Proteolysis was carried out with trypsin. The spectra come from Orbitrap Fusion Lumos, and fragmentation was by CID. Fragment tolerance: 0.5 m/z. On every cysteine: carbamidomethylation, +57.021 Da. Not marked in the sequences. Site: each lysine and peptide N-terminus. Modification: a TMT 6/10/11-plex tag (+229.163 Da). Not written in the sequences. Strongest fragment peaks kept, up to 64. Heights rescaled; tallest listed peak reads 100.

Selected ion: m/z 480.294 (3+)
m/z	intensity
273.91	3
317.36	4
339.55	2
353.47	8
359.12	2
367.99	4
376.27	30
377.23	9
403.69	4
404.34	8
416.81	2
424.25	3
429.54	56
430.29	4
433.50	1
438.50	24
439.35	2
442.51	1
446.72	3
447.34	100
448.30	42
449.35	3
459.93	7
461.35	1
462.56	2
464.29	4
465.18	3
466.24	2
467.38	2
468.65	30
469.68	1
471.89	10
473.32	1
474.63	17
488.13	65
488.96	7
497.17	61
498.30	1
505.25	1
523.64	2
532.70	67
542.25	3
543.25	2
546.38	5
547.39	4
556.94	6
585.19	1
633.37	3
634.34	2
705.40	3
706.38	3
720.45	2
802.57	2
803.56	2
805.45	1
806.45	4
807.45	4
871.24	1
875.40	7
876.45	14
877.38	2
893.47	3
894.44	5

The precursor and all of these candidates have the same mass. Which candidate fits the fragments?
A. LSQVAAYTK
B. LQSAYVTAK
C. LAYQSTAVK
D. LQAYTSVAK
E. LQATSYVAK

LQAYTSVAK (D). Match counts for b and y ions: 3 for A, 2 for B, 6 for C, 12 for D and 7 for E.

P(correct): 99%
Assignments:
317.36: y4(2+)
367.99: y5(2+)
376.27: y1
377.23: y1 13C
403.69: b5(2+)
438.50: b6-H2O(2+)
447.34: y2
474.63: parent-H2O(3+)
488.13: b7-H2O(2+)
497.17: b7(2+)
532.70: b8(2+)
542.25: b3
546.38: y3
633.37: y4
705.40: b4
806.45: b5
876.45: b6-NH3
877.38: b6-NH3 13C
893.47: b6